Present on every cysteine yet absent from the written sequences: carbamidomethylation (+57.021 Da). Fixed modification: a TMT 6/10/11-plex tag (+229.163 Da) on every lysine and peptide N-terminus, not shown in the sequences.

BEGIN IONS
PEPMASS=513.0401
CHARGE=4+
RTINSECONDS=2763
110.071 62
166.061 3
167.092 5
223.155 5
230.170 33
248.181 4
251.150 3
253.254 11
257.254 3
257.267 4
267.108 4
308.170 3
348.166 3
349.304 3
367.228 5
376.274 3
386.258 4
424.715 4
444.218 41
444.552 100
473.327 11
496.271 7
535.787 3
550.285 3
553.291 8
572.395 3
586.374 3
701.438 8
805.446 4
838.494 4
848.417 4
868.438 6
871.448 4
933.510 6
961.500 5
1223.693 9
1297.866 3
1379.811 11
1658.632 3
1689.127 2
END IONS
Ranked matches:
1) HEGHTGLHIHEVKP [secure, 99%]
Modified residues: only the fixed ones
Interpreted peaks: 110.071 [immonium H], 230.170 [tag ion], 473.327 [y2], 701.438 [y4], 553.291 [b3], 496.271 [b2], 933.510 [a7], 367.228 [b1], 961.500 [b7], 838.494 [y5], 424.715 [b6 2+], 848.417 [b6], 308.170 [internal GLH], 572.395 [y3], 586.374 [internal EVK]

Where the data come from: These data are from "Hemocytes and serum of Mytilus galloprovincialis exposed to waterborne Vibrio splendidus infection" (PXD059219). Derived from Mytilus galloprovincialis. The sample was digested using trypsin. The measurements were made on LTQ Orbitrap Elite.